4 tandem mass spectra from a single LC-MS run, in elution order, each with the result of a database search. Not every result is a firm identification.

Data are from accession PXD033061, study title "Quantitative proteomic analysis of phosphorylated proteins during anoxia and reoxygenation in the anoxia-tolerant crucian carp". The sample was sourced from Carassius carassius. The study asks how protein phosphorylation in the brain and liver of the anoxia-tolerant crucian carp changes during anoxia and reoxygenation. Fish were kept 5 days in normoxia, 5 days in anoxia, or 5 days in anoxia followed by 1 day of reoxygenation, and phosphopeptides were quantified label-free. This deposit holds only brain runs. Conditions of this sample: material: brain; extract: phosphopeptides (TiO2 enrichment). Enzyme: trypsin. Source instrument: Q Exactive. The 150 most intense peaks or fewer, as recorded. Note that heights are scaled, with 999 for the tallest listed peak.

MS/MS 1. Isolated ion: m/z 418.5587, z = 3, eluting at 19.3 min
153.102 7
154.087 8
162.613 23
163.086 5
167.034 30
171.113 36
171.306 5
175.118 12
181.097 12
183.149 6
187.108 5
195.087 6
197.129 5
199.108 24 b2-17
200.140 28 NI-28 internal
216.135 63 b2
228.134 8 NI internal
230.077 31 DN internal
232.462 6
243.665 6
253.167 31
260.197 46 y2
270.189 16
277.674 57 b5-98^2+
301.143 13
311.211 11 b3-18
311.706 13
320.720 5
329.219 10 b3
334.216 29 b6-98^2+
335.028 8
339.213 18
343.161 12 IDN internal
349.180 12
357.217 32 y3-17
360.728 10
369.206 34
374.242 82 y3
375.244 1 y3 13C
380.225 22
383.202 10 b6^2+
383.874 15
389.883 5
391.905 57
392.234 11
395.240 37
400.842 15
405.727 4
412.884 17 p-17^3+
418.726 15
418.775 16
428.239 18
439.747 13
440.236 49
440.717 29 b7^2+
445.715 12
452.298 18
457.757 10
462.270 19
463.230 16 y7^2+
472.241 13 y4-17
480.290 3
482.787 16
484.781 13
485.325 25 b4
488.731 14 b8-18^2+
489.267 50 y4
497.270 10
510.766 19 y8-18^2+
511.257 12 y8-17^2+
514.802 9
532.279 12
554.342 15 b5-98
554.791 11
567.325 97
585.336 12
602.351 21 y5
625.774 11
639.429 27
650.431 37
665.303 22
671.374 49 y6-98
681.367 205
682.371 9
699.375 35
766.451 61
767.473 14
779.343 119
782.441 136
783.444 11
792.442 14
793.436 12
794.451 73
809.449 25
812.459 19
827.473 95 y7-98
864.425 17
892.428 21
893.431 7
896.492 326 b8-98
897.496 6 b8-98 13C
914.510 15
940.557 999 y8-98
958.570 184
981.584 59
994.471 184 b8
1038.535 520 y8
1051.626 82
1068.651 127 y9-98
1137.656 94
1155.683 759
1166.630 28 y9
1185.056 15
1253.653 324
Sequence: SKIRS[+79.9663]IDNIK
Match confidence: 99%
Precursor mass error: +0.2 ppm; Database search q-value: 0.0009

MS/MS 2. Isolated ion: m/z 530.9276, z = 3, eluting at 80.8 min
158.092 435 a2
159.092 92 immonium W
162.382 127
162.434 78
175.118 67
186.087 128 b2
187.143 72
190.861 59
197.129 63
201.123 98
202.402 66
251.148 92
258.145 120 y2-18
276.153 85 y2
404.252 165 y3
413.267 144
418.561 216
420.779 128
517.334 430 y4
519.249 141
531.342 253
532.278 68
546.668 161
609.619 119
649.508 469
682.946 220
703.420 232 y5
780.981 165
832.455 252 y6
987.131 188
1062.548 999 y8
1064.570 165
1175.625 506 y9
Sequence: NADDLTEEWLKEK
Match confidence: 99%
Precursor mass error: +2.3 ppm; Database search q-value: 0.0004

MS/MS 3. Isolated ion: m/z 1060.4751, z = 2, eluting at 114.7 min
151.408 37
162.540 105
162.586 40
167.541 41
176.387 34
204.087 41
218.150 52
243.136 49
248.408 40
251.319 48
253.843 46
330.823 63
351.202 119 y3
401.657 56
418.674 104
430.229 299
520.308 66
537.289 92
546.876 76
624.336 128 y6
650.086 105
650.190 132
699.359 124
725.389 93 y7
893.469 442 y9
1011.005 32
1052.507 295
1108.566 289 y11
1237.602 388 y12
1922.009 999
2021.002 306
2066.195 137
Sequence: GTLS[+79.9663]DSEIETNPATSSVFGK
Match confidence: 45%
Alternatives: GTLSDS[+79.9663]EIETNPATSSVFGK 30%; GT[+79.9663]LSDSEIETNPATSSVFGK 15%
These differ only in where the modification sits.

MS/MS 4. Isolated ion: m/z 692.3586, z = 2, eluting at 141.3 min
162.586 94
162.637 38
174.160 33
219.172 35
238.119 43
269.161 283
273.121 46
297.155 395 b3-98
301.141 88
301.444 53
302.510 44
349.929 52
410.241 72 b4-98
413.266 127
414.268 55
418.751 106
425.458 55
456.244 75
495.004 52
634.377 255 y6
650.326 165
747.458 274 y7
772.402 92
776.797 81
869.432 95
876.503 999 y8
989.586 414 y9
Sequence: NS[+79.9663]LIEISLSSLK
Match confidence: 90%
Precursor mass error: -2.3 ppm; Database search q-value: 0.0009